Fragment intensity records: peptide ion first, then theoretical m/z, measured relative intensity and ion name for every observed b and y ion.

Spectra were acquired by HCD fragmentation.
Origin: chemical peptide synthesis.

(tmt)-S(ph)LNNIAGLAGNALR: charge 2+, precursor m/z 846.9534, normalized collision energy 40
175.119	96	y1
288.203	11	y2
359.240	10	y3
397.169	34	b1
421.746	5	y9^2+
473.283	7	y4
530.305	15	y5
601.342	23	y6
624.296	7	b3
714.426	10	y7
738.339	15	b4
771.447	67	y8
842.484	100	y9
851.423	9	b5
922.460	4	b6
955.568	28	y10
979.481	11	b7
1069.611	25	y11
1183.654	34	y12
1296.738	27	y13

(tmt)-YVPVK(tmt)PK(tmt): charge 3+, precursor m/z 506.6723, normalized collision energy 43
376.276	17	y1
393.234	79	b1
415.797	9	y3^2+
473.328	100	y2
492.302	52	b2
513.857	70	y5^2+
523.344	14	b5^2+
563.392	12	y6^2+
589.355	2	b3
688.423	7	b4
830.586	3	y3
929.655	2	y4
1026.708	10	y5

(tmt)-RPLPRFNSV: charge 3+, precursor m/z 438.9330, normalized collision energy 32
118.086	55	y1
193.639	100	b1^2+
205.118	52	y2
298.708	27	b3^2+
347.234	6	b4^2+
386.271	21	b1
425.285	18	b5^2+
498.819	39	b6^2+
555.840	27	b7^2+
599.356	15	b8^2+
719.383	85	y6
929.520	52	y8

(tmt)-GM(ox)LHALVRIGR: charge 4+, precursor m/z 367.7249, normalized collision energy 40
175.119	12	y1
232.140	12	y2
287.192	40	b1
300.701	6	y5^2+
307.863	20	y8^3+
342.689	6	b4^2+
345.224	17	y3
357.243	26	y6^2+
378.207	3	b5^2+
392.761	100	y7^2+
434.227	16	b2
461.291	23	y8^2+
501.326	1	y4
517.833	2	y9^2+
547.311	3	b3
600.394	1	y5
713.478	1	y6
784.515	1	y7